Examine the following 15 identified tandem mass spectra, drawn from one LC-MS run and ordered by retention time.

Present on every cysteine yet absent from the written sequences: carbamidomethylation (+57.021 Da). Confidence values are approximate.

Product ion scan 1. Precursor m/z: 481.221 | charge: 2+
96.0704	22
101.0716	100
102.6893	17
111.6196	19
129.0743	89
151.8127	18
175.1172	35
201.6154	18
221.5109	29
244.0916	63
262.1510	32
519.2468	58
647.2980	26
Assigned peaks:
175.12 y1+
262.15 y2+
519.25 y4+
647.30 y5+
244.09 b3+
101.07 a2+
What it could be:
- GADAQQESR: almost certain, 99%
Modified residues: none
Matched intensity: 60%
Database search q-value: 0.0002
From protein: FeS assembly protein SufD (sufD, A0A0H2ZMP6)
Organism: Streptococcus pneumoniae
Residues the ladder does not order: G1-D3, Q6-E7

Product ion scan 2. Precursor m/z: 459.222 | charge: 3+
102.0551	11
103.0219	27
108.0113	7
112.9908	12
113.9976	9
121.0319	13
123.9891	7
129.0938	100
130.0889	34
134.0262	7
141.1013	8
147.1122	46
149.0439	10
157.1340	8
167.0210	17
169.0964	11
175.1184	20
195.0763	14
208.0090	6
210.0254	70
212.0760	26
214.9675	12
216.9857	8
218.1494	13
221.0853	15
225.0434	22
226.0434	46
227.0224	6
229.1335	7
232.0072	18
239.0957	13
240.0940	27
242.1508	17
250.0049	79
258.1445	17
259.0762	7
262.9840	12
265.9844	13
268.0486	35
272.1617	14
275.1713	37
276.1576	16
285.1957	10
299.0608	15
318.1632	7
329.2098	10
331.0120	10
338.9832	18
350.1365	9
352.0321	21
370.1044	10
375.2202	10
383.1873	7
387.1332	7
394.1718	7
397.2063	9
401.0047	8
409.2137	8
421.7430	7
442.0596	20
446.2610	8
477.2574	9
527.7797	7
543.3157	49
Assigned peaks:
147.11 y1+
276.16 y2+
375.22 y3+
446.26 y4+
543.32 y5+
272.16 y5++
421.74 y8++
130.09 y1-NH3+
258.14 y2-H2O+
477.26 y9-H2O++
240.09 b2-H2O+
387.13 b3-H2O+
102.06 a1+
397.21 internal PAVE
What it could be:
- EQM[+15.9949]EGNKPAVEK: almost certain, 99%
Modified residues: oxidation on M3
Matched intensity: 23%
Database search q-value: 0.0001
From protein: Methionine--tRNA ligase (metG, P67580)
Organism: Streptococcus pneumoniae
Residues the ladder does not order: E1-E4, G5-K7

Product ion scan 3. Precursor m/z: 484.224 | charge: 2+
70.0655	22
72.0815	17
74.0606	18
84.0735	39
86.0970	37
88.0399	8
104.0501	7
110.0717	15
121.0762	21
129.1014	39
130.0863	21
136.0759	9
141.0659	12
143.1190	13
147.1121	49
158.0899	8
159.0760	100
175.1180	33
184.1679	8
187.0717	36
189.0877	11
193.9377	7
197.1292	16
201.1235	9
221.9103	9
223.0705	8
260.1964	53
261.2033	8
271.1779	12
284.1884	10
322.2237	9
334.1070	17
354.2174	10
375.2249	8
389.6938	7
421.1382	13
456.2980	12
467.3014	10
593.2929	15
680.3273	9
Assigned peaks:
147.11 y1+
260.20 y2+
375.22 y3+
593.29 y5+
680.33 y6+
187.07 b2+
129.10 y1-H2O+
130.09 y1-NH3+
88.04 a1+
159.08 a2+
189.09 internal TS
334.11 internal SMD
421.14 internal SSMD
74.06 T immonium
86.10 L/I immonium
104.05 M immonium
What it could be:
- DATSSMDIK: almost certain, 99%
Modified residues: none
Matched intensity: 58%
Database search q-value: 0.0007
From protein: Pyruvate kinase (pyk, A0A0H2ZQE0)
Organism: Streptococcus pneumoniae
Residues the ladder does not order: D1-A2, S5-M6

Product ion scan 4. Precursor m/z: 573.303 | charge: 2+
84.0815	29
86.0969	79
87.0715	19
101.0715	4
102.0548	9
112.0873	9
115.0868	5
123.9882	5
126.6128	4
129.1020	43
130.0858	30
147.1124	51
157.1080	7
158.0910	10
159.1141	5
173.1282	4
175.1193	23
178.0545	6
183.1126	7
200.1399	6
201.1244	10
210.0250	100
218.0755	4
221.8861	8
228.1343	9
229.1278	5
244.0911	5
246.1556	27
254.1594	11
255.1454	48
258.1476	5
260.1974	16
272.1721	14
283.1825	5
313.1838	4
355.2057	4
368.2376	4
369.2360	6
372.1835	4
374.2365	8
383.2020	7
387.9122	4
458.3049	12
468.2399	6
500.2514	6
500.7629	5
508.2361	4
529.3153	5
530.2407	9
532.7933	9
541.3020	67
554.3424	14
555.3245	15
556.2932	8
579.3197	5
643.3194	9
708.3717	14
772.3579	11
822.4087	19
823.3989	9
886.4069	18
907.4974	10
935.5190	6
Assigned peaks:
147.11 y1+
260.20 y2+
374.24 y3+
254.16 b2+
383.20 b3+
530.24 b4+
643.32 b5+
772.36 b6+
886.41 b7+
500.25 b8++
129.10 y1-H2O+
130.09 y1-NH3+
579.32 b5-CH4SO+
822.41 b7-CH4SO+
355.21 a3+
541.30 precursor-CH4SO++
84.08 K-NH3 immonium
86.10 L/I immonium
102.05 E immonium
112.09 R-NH3 immonium
What it could be:
- RPEM[+15.9949]LENLK: almost certain, 99%
Modified residues: oxidation on M4
Matched intensity: 48%
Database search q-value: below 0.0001
From protein: Aspartate--tRNA ligase (aspS, Q04I59)
Organism: Streptococcus pneumoniae
Residues the ladder does not order: R1-P2

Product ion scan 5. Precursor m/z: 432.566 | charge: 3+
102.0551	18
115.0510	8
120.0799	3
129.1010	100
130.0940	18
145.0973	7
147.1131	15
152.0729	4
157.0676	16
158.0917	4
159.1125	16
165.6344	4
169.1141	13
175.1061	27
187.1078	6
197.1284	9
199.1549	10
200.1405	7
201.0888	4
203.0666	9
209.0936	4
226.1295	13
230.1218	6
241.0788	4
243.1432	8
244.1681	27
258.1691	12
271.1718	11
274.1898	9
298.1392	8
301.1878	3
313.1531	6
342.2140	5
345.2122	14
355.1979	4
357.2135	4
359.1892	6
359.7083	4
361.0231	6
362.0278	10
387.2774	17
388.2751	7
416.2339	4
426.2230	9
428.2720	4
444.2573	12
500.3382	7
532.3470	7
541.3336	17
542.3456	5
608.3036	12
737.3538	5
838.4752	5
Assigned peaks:
147.11 y1+
244.17 y2+
345.21 y3+
541.33 y5+
271.17 y5++
838.48 y8+
129.10 y1-H2O+
241.08 b2-H2O+
608.30 b6-H2O+
737.35 b7-H2O+
102.06 a1+
298.14 internal PAE
What it could be:
- EEAKPAEPVTPK: highly likely, 90%
Modified residues: none
Matched intensity: 41%
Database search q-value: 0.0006
From protein: Translation initiation factor IF-2 (infB, Q97S57)
Organism: Streptococcus pneumoniae
Residues the ladder does not order: E1-K4, P5-E7, P8-V9

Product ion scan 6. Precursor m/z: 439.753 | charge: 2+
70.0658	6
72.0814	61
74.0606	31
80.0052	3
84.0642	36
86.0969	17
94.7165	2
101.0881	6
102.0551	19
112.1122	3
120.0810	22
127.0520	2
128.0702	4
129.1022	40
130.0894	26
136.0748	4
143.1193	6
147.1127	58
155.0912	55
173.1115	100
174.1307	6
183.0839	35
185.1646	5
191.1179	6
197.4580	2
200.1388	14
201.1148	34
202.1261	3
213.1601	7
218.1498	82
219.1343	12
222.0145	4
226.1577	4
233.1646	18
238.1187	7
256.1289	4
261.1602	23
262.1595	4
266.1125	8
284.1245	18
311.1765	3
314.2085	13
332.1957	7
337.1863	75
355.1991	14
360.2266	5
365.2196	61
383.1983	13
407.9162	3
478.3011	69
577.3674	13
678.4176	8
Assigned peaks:
147.11 y1+
218.15 y2+
365.22 y3+
478.30 y4+
577.37 y5+
678.42 y6+
129.10 y1-H2O+
200.14 y2-H2O+
284.12 b3-H2O+
102.06 a1+
185.16 internal VL-CO
213.16 internal VL
233.16 internal LF-CO
261.16 internal LF
314.21 internal TVL
332.20 internal LFA
360.23 internal VLF
72.08 V immonium
74.06 T immonium
86.10 L/I immonium
120.08 F immonium
What it could be:
- EATVLFAK: almost certain, 99%
Modified residues: none
Matched intensity: 55%
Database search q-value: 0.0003
From protein: PTS system, fructose specific IIABC components (SPD_0773, A0A0H2ZN94)
Organism: Streptococcus pneumoniae
Residues the ladder does not order: E1-A2

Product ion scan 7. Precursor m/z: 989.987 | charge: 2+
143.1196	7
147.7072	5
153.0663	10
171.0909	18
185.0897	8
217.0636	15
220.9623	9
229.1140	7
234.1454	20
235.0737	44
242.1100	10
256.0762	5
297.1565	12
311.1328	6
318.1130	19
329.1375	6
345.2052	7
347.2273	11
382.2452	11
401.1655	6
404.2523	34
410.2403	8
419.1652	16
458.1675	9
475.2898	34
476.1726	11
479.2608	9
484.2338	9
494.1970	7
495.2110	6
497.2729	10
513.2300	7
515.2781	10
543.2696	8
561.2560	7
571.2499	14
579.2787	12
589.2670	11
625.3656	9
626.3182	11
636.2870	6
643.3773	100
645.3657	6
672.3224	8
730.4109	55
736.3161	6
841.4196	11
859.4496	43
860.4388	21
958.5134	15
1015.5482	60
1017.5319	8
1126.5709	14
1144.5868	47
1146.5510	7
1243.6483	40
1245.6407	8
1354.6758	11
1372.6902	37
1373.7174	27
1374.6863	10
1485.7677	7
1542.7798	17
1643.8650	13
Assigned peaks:
234.15 y2+
347.23 y3+
404.25 y4+
475.29 y5+
643.38 y7+
730.41 y8+
859.45 y9+
958.51 y10+
1015.55 y11+
1144.59 y12+
1243.65 y13+
1372.69 y14+
1485.77 y15+
1542.78 y16+
1643.87 y17+
235.07 b2+
494.20 b5+
736.32 b7+
625.37 y7-H2O+
1126.57 y12-H2O+
1354.68 y14-H2O+
217.06 b2-H2O+
318.11 b3-H2O+
419.17 b4-H2O+
476.17 b5-H2O+
589.27 b6-H2O+
672.32 b7-CH4SO+
185.09 internal SP
297.16 internal PAAG
410.24 internal PAAGL
497.27 internal PAAGLS
What it could be:
- M[+15.9949]STTGIEVEGVESPAAGLSK: almost certain, 99%
Modified residues: oxidation on M1
Matched intensity: 70%
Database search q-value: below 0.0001
From protein: Phenylalanine--tRNA ligase beta subunit (pheT, Q97S34)
Organism: Streptococcus pneumoniae
Residues the ladder does not order: M1-S2, P14-A15, S19-K20

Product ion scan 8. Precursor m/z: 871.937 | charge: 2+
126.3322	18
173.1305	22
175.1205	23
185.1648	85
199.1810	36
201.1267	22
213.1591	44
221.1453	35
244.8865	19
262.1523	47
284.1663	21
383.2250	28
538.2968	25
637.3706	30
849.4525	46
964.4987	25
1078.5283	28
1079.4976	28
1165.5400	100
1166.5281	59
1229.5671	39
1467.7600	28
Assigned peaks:
175.12 y1+
262.15 y2+
538.30 y4+
637.37 y5+
1229.57 y10+
213.16 b2+
849.45 y7-CH4SO+
1078.53 y9-CH4SO+
383.23 b4-H2O+
185.16 a2+
What it could be:
- LVTSLSNDEM[+15.9949]VYISR: highly likely, 90%
Modified residues: oxidation on M10
Matched intensity: 49%
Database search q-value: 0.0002
From protein: Phosphoenolpyruvate carboxylase (ppc, Q04KL8)
Organism: Streptococcus pneumoniae
Residues the ladder does not order: L1-V2, T3-L5, S6-M10, Y12-I13

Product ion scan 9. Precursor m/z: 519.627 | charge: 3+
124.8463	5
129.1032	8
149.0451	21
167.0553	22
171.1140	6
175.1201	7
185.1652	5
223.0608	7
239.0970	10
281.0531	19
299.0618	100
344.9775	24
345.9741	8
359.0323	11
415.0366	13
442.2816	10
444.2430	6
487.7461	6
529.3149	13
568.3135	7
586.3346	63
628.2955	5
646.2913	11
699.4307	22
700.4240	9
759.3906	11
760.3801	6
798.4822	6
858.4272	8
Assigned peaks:
175.12 y1+
442.28 y4+
529.31 y5+
586.33 y6+
699.43 y7+
798.48 y8+
759.39 b7+
568.31 y6-H2O+
628.30 b6-H2O+
What it could be:
- SDKESVLVLGSGPIR: highly likely, 90%
Modified residues: none
Matched intensity: 32%
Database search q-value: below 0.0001
From protein: Carbamoyl phosphate synthase large chain (carB, Q04K48)
Organism: Streptococcus pneumoniae
Residues the ladder does not order: S1-L7, G12-I14

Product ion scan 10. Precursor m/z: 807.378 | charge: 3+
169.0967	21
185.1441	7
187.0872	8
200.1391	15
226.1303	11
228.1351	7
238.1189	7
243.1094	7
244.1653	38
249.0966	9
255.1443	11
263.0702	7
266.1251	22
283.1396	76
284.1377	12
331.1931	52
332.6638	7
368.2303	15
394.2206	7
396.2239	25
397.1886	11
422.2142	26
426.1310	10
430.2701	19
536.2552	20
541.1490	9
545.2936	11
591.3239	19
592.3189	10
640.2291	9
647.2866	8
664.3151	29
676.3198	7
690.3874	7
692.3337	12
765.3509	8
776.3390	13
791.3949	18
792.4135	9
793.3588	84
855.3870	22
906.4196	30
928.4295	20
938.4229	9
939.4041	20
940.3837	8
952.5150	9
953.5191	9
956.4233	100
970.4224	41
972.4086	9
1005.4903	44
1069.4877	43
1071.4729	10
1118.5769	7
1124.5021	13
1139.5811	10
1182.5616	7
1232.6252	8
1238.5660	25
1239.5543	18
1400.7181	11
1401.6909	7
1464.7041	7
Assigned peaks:
244.17 y2+
331.19 y3+
430.27 y4+
545.29 y5+
692.33 y6+
855.39 y7+
970.42 y8+
1069.49 y9+
1182.56 y10+
1464.70 y13+
266.13 b2+
422.21 b4+
536.26 b5+
664.32 b6+
332.66 b6++
793.36 b7+
397.19 b7++
956.42 b8+
1124.50 b10+
1238.57 b11+
676.32 b12++
938.42 b16++
791.39 y7-CH4SO+
906.42 y8-CH4SO+
1005.49 y9-CH4SO+
1118.58 y10-CH4SO+
249.10 b2-NH3+
647.29 b6-NH3+
776.34 b7-NH3+
939.40 b8-NH3+
394.22 a4+
928.43 a8+
169.10 internal PA
200.14 internal NI-CO
228.14 internal NI
243.11 internal NQ
263.07 internal M[+15.9949]D
283.14 internal PAN
396.22 internal PANI
426.13 internal DYM[+15.9949]
What it could be:
- HQGVNQEYPANIVDYM[+15.9949]DVSPK: almost certain, 99%
Modified residues: oxidation on M16
Matched intensity: 80%
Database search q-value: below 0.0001
From protein: DNA-directed RNA polymerase subunit beta (rpoB, Q04IK6)
Organism: Streptococcus pneumoniae
Residues the ladder does not order: H1-Q2, G3-V4, P9-A10, P20-K21

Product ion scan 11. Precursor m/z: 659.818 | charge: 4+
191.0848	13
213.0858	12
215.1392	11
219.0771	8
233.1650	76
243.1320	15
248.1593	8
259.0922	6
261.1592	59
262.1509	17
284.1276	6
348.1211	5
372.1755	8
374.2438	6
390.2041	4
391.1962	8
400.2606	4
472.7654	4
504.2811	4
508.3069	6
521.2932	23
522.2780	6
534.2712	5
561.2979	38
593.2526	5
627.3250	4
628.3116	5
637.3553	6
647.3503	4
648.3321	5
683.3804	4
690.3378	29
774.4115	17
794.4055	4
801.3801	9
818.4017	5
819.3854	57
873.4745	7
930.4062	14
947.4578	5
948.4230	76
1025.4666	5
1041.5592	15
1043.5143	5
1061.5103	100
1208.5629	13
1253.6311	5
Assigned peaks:
248.16 y2+
508.31 y4+
637.36 y5+
774.41 y6+
873.47 y7+
472.77 y8++
1041.56 y9+
521.29 y9++
1253.63 y11+
627.33 y11++
219.08 b2+
348.12 b3+
191.08 a2+
What it could be:
- M[+15.9949]AETTLKENGYEPDPAVHEIFTK: highly likely, 90%
Modified residues: oxidation on M1
Matched intensity: 16%
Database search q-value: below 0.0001
From protein: Formate acetyltransferase (pflB, A0A0H2ZQE4)
Organism: Streptococcus pneumoniae
Residues the ladder does not order: M1-A2, T4-E12, P13-D14, I20-F21, T22-K23

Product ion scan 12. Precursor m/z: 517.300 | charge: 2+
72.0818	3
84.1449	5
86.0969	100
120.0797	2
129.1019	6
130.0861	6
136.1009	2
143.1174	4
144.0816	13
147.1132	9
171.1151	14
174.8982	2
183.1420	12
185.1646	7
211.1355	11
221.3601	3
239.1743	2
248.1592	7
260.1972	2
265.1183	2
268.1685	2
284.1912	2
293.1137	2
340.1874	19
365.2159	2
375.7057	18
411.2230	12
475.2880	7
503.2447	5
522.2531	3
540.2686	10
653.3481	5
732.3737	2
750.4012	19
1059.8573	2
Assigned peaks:
147.11 y1+
248.16 y2+
411.22 y3+
540.27 y4+
653.35 y5+
750.40 y6+
375.71 y6++
171.12 b2+
284.19 b3+
129.10 y1-H2O+
130.09 y1-NH3+
522.25 y4-H2O+
143.12 a2+
265.12 internal YT
293.11 internal EY
340.19 internal PLE
86.10 L/I immonium
What it could be:
- LGLPLEYTK: almost certain, 99%
Modified residues: none
Matched intensity: 74%
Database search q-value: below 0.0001
From protein: DNA polymerase I (polA, P59199)
Organism: Streptococcus pneumoniae
Residues the ladder does not order: L1-G2

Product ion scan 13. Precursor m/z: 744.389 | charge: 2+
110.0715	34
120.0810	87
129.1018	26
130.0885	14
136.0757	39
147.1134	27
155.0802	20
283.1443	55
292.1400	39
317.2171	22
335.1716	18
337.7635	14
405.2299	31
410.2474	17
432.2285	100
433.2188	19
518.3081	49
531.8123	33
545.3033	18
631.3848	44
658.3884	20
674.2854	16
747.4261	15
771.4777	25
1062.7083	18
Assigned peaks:
147.11 y1+
335.17 y3+
432.23 y4+
545.30 y5+
658.39 y6+
771.48 y7+
531.81 y10++
129.10 y1-H2O+
130.09 y1-NH3+
283.14 a2+
155.08 internal PG
292.14 internal PGH
518.31 internal PGHLL
110.07 H immonium
120.08 F immonium
136.08 Y immonium
What it could be:
- FYDPGHLLLPGMK: almost certain, 99%
Modified residues: none
Matched intensity: 75%
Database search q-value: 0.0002
From protein: Glutamyl aminopeptidase PepA (pepA, A0A0H2ZP50)
Organism: Streptococcus pneumoniae
Residues the ladder does not order: F1-D3, P4-H6, G11-M12

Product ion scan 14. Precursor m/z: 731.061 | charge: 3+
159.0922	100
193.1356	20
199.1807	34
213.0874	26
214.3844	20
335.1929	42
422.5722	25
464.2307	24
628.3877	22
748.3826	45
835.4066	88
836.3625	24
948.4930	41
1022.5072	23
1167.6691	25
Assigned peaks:
335.19 y3+
464.23 y4+
748.38 y8+
835.41 y9+
948.49 y10+
159.09 y3-H2O++
199.18 a2+
213.09 internal PD
What it could be:
- IIQLTPDLWYLSGGGLESTK: highly likely, 90%
Modified residues: none
Matched intensity: 72%
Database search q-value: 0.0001
From protein: Iron-compound ABC transporter, iron-compound-binding protein (SPD_1652, A0A0H2ZMC3)
Organism: Streptococcus pneumoniae
Residues the ladder does not order: I1-Y10, G13-L16, S18-K20

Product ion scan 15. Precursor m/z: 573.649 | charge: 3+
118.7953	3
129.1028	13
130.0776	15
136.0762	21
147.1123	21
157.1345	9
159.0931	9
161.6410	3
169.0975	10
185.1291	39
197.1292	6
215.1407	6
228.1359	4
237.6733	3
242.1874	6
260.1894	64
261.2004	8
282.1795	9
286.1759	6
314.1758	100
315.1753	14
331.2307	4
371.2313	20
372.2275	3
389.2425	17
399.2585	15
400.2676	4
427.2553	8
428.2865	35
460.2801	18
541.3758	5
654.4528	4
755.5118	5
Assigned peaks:
147.11 y1+
331.23 y3+
428.29 y4+
541.38 y5+
654.45 y6+
755.51 y7+
129.10 y1-H2O+
242.19 y2-H2O+
282.18 internal IPA
136.08 Y immonium
159.09 W immonium
What it could be:
- MQNLGWAYTLIPAIK: highly likely, 90%
Modified residues: none
Matched intensity: 26%
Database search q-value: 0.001
From protein: PTS system, mannose/fructose/sorbose family protein, IID component (SPD_0262, A0A0H2ZQN6)
Organism: Streptococcus pneumoniae
Residues the ladder does not order: M1-Y8, A13-I14

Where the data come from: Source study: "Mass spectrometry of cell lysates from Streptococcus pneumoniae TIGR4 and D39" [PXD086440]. The study's record names Streptococcus pneumoniae TIGR4 and Streptococcus pneumoniae D39. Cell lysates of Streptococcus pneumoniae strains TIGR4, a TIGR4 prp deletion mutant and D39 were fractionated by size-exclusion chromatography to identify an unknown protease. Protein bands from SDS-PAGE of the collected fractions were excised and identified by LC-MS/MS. Conditions of this sample: strain: TIGR4; genotype: wild type; material: cell lysate; extract: size-exclusion fractions 4-5, >10 kDa, SDS-PAGE band. Digestion protease: trypsin. The data come from Q Exactive HF.